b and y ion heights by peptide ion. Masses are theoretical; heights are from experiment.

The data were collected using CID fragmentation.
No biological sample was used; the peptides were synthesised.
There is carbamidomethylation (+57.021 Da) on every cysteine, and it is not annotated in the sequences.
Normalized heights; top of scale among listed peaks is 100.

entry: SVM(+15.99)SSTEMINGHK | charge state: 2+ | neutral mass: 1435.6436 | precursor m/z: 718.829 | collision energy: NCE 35
m/z  интенсивность  отнесение
284.1717  1  y2
334.1431  5  b3
341.1932  4  y3
350.1840  1  y6++
421.1751  3  b4
455.2361  17  y4
465.2291  1  y8++
508.2072  2  b5
552.2611  2  y10++
568.3202  11  y5
609.2549  1  b6
625.7788  100  y11++
675.3130  4  y12++
699.3607  17  y6
738.2974  1  b7
828.4033  14  y7
869.3380  3  b8
929.4509  24  y8
982.4220  4  b9
1016.4830  15  y9
1096.4650  2  b10
1103.5150  34  y10
1153.4863  2  b11
1250.5504  10  y11
1290.5453  7  b12
1349.6188  1  y12
END

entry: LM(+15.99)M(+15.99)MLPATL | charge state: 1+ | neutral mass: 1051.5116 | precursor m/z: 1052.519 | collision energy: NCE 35
m/z  интенсивность  отнесение
304.1867  1  y3
401.2395  5  y4
408.1621  4  b3
514.3235  4  y5
539.2026  15  b4
645.3640  1  y6
652.2867  100  b5
749.3395  3  b6
792.3994  7  y7
820.3766  28  b7
921.4243  45  b8
939.4348  1  y8
END

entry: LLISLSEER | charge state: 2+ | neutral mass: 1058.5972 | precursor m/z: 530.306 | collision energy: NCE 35
m/z  интенсивность  отнесение
175.1190  2  y1
227.1754  44  b2
260.6217  1  y4++
304.1616  5  y2
340.2595  15  b3
417.2218  22  y7++
427.2915  15  b4
433.2041  10  y3
473.7638  1  y8++
520.2361  50  y4
540.3755  9  b5
627.4076  5  b6
633.3203  18  y5
720.3522  69  y6
756.4502  2  b7
833.4363  100  y7
885.4928  2  b8
946.5204  2  y8
END

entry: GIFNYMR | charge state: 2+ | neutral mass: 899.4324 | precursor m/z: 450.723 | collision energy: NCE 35
m/z  интенсивность  отнесение
171.1128  17  b2
175.1190  8  y1
292.1365  1  y4++
306.1594  15  y2
318.1812  9  b3
365.6707  66  y5++
422.2127  2  y6++
432.2242  7  b4
469.2228  12  y3
583.2657  25  y4
595.2875  6  b5
726.3279  5  b6
730.3341  100  y5
843.4182  1  y6
END

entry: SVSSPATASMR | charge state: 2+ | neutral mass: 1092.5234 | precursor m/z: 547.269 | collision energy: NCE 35
m/z  интенсивность  отнесение
175.1190  5  y1
187.1077  25  b2
274.1397  7  b3
283.1418  1  y5++
306.1594  3  y2
361.1718  9  b4
367.1867  22  y7++
393.1915  10  y3
410.7027  8  y8++
454.2187  25  y9++
458.2245  3  b5
464.2286  8  y4
503.7529  4  y10++
529.2617  73  b6
565.2762  7  y5
630.3093  3  b7
636.3134  4  y6
701.3464  3  b8
733.3661  76  y7
788.3785  1  b9
820.3982  15  y8
907.4302  100  y9
919.4189  2  b10
1006.4986  1  y10
END

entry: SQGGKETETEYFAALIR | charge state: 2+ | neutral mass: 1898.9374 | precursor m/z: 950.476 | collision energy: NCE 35
m/z  интенсивность  отнесение
273.1194  1  b3
288.2030  2  y2
330.1408  4  b4
401.2871  12  y3
409.1880  1  b8++
458.2358  13  b5
472.3242  17  y4
524.2331  1  b10++
542.2953  1  y9++
543.3613  23  y5
587.2784  20  b6
657.3405  1  y11++
679.2990  1  b12++
688.3260  10  b7
690.4297  33  y6
714.8175  2  b13++
750.3361  3  b14++
785.9092  23  y13++
806.8781  1  b15++
814.4199  13  y14++
817.3687  23  b8
842.9307  95  y15++
853.4930  51  y7
863.4202  2  b16++
906.9600  5  y16++
918.4163  16  b9
982.5356  31  y8
1047.4589  15  b10
1083.5834  85  y9
1210.5222  13  b11
1212.6259  52  y10
1313.6736  100  y11
1357.5907  10  b12
1428.6278  6  b13
1442.7162  82  y12
1499.6649  10  b14
1570.8112  3  y13
1612.7489  5  b15
1627.8326  3  y14
1684.8541  11  y15
1725.8330  10  b16
END

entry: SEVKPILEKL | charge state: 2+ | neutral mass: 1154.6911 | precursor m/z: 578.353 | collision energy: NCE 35
m/z  интенсивность  отнесение
217.0819  28  b2
260.1969  20  y2
271.1526  2  b5++
308.2074  1  y5++
316.1503  13  b3
327.6947  1  b6++
356.7338  1  y6++
384.2367  1  b7++
389.2395  8  y3
420.7813  6  y7++
444.2453  2  b4
448.7580  1  b8++
470.3155  80  y8++
502.3235  11  y4
512.8055  15  b9++
534.8368  4  y9++
541.2980  3  b5
615.4076  2  y5
654.3821  14  b6
712.4603  97  y6
767.4662  34  b7
840.5553  29  y7
896.5088  100  b8
939.6237  18  y8
1024.6038  7  b9
END